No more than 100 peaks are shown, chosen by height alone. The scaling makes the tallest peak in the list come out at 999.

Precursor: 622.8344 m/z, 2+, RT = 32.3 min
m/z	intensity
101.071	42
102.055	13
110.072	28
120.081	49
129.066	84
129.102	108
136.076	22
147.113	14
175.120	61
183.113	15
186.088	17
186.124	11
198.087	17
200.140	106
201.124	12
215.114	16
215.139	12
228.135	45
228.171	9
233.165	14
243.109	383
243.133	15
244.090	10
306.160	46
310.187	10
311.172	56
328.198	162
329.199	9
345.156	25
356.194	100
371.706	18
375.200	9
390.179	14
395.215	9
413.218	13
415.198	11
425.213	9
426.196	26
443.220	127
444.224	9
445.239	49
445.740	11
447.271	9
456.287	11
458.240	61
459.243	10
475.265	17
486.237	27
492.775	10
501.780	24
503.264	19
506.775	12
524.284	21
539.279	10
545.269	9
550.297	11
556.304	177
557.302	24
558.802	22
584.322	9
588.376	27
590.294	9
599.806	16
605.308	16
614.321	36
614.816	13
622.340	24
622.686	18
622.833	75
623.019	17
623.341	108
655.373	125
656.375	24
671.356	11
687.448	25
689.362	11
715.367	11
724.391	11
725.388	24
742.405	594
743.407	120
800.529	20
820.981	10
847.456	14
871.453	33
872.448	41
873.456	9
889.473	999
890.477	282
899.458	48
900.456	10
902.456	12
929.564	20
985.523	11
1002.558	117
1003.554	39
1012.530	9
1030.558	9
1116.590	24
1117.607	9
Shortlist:
1) GANIFSVIHMR (prob. 99%)
Formula: C55H89N17O14S
Monoisotopic mass: 1243.6496 Da
Precursor mass error: +3.8 ppm
Matched intensity: 81%
Bonds covered: 9 of 10
From protein: Amino acid-binding ACT (MMP1701, Q6LWK8)
Observed mass: 1243.654 Da
Cleavage: one end was not made by the enzyme
Interpreted peaks: {"889.473": "y7", "742.405": "y6", "243.109": "b3", "890.477": "y7 iso1", "556.304": "y4", "328.198": "a4", "443.220": "y3", "655.373": "y5", "743.407": "y6 iso1", "1002.558": "y8", "623.341": "precursor^2 iso1", "200.140": "internal-NI-28", "356.194": "b4", "129.066": "b2", "622.833": "precursor^2", "175.120": "y1", "120.081": "F immonium", "445.239": "y7^2", "306.160": "y2", "228.135": "internal-NI", "101.071": "a2", "872.448": "y7-17", "1003.554": "y8 iso1", "614.321": "precursor-17^2", "110.072": "H immonium", "486.237": "b5-17", "426.196": "y3-17", "501.780": "y8^2", "656.375": "y5 iso1", "558.802": "y9^2", "503.264": "b5", "371.706": "y6^2", "475.265": "a5", "186.088": "internal-AN", "215.114": "a3", "689.362": "b7", "671.356": "b7-18", "985.523": "y8-17", "724.391": "y6-18", "445.740": "y7^2 iso1", "539.279": "y4-17", "492.775": "y8-18^2", "444.224": "y3 iso1", "590.294": "b6", "873.456": "y7-17 iso1", "329.199": "a4 iso1"}

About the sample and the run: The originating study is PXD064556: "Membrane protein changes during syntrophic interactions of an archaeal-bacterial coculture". The study covers Nitratidesulfovibrio vulgaris str. Hildenborough and Methanococcus maripaludis S2. Proteolytic enzyme: trypsin. The instrument was Orbitrap Exploris 480, and the fragmentation method was HCD.